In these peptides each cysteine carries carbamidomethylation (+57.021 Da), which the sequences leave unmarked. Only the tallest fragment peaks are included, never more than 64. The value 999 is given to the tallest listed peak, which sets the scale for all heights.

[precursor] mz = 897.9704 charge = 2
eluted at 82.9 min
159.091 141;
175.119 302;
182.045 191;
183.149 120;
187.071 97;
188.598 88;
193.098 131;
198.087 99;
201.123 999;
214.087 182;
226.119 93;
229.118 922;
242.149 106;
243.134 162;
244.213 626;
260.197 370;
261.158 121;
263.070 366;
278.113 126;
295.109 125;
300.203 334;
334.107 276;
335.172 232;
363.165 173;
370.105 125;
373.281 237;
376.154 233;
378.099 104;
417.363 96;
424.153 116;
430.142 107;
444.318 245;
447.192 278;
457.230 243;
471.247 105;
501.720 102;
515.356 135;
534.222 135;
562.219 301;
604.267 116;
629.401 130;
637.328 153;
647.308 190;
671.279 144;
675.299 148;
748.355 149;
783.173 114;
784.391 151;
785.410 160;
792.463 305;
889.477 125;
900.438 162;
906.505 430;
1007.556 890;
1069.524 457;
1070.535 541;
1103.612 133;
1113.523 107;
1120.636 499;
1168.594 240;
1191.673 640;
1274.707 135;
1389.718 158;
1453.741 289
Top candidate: DIIDM(+15.99)ALTNYNAAILK
Match probability: 99%
Modifications: oxidation on M5
Calculated mass: 1793.9233 Da
Error: +1.6 ppm
Bond coverage: 13 of 15
Protein's organism: Entamoeba histolytica
Order taken from the database: D1-I2, L15-K16
Fragment assignments: {"y2": 260.197, "y3": 373.281, "y4": 444.318, "y5": 515.356, "y6": 629.401, "y7": 792.463, "y8": 906.505, "y9": 1007.556, "y10": 1120.636, "y11": 1191.673, "y13": 1453.741, "b2": 229.118, "b4": 457.230, "b5": 604.267, "b6": 675.299, "y8-NH3": 889.477, "y10-NH3": 1103.612, "y12-CH4SO": 1274.707, "a2": 201.123, "a6": 647.308, "internal DM(+15.99)": 263.070, "internal NY": 278.113, "internal DM(+15.99)A": 334.107, "internal IDM(+15.99)": 376.154, "internal IDM(+15.99)A": 447.192}

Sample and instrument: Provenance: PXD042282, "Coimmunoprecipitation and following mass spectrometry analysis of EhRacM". Derived from Entamoeba histolytica HM-1:IMSS. Conditions of this sample: strain: HM-1:IMSS; material: trophozoites; genotype: HA-EhRacM overexpression; treatment: DSP crosslinking; medium: BIS medium; extract: anti-HA co-immunoprecipitation eluate. The digesting enzyme was trypsin. Source instrument: Orbitrap Fusion Lumos.